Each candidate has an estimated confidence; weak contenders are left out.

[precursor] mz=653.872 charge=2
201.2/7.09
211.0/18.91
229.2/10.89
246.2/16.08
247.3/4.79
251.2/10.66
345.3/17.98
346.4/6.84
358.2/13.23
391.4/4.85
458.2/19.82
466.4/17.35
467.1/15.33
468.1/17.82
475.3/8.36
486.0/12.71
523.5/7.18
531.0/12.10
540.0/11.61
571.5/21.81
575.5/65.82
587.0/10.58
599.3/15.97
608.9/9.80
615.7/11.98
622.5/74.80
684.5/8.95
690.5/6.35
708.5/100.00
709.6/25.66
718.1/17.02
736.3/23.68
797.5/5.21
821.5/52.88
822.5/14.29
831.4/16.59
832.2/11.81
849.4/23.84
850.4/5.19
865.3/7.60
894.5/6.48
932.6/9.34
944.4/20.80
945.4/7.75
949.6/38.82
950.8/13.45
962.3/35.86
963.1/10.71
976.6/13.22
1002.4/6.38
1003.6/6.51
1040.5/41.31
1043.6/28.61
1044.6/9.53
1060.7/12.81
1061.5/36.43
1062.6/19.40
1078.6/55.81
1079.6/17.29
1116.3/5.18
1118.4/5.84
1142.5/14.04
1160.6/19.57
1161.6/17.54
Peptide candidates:
#1 (ac)-DAEQLHIIVVK | 90%
Modifications: acetylation on the N-terminus | Theoretical neutral mass: 1305.7293 Da | Matched intensity: 64% | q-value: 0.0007 | Taxon: Bacillus subtilis | Observed mass: 1305.729 Da | Order taken from the database: none
Fragment matches:
* 201.2 = a2
* 211.0 = b2-H2O
* 229.2 = b2 or y2-NH3
* 246.2 = y2
* 345.3 = y3
* 358.2 = b3
* 458.2 = y4
* 468.1 = b4-H2O
* 475.3 = y8^2
* 486.0 = b4
* 540.0 = y9^2
* 571.5 = y5
* 575.5 = y10^2
* 599.3 = b5
* 708.5 = y6
* 709.6 = y6+i
* 736.3 = b6
* 821.5 = y7
* 822.5 = y7+i
* 831.4 = b7-H2O
* 849.4 = b7
* 850.4 = b7+i
* 932.6 = y8-NH3
* 944.4 = b8-H2O
* 949.6 = y8
* 950.8 = y8+i
* 1061.5 = b9
* 1062.6 = b9+i
* 1078.6 = y9
* 1079.6 = y9+i
* 1142.5 = b10-H2O
* 1160.6 = b10
* 1161.6 = b10+i

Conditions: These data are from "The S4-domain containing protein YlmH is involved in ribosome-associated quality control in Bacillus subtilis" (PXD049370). Sample organism: Bacillus subtilis subsp. subtilis str. 168. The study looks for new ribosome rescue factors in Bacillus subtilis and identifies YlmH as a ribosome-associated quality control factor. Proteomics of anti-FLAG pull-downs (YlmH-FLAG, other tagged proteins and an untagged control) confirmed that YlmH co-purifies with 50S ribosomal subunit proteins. Experimental condition: strain: 168; material: cells; medium: LB; extract: anti-FLAG affinity pull-down, in-gel tryptic digest. Protein digestion was performed with trypsin. Run on Q Exactive Plus. Low-resolution MS/MS; allow 0.5 m/z on fragment masses.